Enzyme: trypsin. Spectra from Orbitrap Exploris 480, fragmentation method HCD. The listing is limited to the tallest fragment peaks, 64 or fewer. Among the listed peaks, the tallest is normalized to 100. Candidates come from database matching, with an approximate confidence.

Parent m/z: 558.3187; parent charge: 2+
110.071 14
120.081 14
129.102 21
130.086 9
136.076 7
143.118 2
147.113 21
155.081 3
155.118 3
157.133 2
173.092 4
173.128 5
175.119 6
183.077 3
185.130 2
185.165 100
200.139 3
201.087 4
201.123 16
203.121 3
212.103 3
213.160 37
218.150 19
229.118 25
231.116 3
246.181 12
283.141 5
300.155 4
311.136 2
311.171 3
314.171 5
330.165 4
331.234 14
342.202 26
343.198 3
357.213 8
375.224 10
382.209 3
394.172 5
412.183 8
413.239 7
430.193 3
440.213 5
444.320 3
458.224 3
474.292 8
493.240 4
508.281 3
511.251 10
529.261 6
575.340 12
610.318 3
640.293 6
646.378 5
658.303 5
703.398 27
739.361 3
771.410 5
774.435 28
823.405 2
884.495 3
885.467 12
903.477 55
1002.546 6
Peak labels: y1+ +K (147.113), y2+ +V (246.181), y3+ +E (375.224), y4+ +V (474.292), y5+ +T (575.340), y6+ +A (646.378), y7+ +G (703.398), y8+ +A (774.435), y9+ +E (903.477), y10+ +V (1002.546), b2+ +LV (213.160), b3+ +E (342.202), b4+ +A (413.239), y1-H2O+ (129.102), y1-NH3+ (130.086), y3-H2O+ (357.213), y7-H2O++ (343.198), y9-H2O+ (885.467), a2+ (185.165), int(AT-H2O) (155.081), int(AT) (173.092), int(TV-CO) (173.128), int(EA-H2O) (183.077), int(EA) (201.087), int(TV) (201.123), int(VE) (229.118), int(VEA) (300.155), int(TVE) (330.165)
Top candidate: LVEAGATVEVK (0.99)
Modifications: none
Chemical formula: C49H86N12O17
Precursor mass error: -0.5 ppm
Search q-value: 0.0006
Measured neutral mass: 1114.623 Da